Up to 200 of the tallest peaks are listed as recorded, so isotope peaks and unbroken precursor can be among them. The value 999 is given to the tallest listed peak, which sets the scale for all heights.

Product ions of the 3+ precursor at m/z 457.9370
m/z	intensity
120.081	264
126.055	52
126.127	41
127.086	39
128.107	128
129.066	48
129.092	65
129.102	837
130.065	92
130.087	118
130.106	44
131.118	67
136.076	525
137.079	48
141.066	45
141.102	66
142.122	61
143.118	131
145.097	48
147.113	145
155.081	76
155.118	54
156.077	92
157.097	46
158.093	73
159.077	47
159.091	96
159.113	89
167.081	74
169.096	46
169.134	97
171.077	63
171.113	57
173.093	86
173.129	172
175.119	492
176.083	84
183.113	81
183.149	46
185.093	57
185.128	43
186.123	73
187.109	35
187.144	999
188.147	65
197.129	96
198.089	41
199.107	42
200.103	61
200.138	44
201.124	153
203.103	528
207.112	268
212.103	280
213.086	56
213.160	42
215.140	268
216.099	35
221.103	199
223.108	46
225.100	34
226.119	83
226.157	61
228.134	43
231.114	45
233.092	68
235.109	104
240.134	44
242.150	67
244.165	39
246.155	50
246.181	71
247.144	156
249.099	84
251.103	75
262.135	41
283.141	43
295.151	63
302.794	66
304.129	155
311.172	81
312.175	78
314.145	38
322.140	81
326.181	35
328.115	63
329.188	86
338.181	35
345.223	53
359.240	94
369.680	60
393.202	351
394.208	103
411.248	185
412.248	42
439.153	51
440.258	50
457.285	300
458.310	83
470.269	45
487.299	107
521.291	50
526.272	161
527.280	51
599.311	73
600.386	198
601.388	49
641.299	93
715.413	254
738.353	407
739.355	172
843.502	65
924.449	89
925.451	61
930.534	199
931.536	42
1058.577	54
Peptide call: VTIQSKDIQLAR [0.99]
Modified residues: none | Molecular formula: C59H106N18O19 | Calculated mass: 1370.7882 Da | Bonds covered: 10 of 11 | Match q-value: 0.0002 | Source protein: Histone H3 (hhtA, P61832) | Precursor neutral mass: 1370.789 Da
Peak annotations: 175.119 y(1), 246.155 y(2), 359.240 y(3), 487.299 y(4), 600.386 y(5), 715.413 y(6), 843.502 y(7), 930.534 y(8), 1058.577 y(9), 201.124 b(2), 158.093 y(1)-NH3, 470.269 y(4)-NH3, 521.291 y(9)-NH3++, 183.113 b(2)-H2O, 173.129 a(2), 601.388 y(5) isotope, 931.536 y(8) isotope
Likely also present: TLAYSVPDDVHR/3 at m/z 458.23, with 215.140 b(2), 411.248 y(3), 526.272 y(4), 641.299 y(5), 738.353 y(6), 924.449 y(8)

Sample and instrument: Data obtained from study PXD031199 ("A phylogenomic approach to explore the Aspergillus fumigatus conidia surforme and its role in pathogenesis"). Trypsin shaving of 1e9 conidia for 5 min at 37 C, filtered, acidified, dried; nanoLC (C18, 90 min gradient) on Q Exactive HF, Top15 DDA, positive mode. Experimental condition: material: conidial surface peptides (trypsin shaving); medium: potato dextrose agar. The proteins underwent trypsin digestion. The instrument was Q Exactive HF.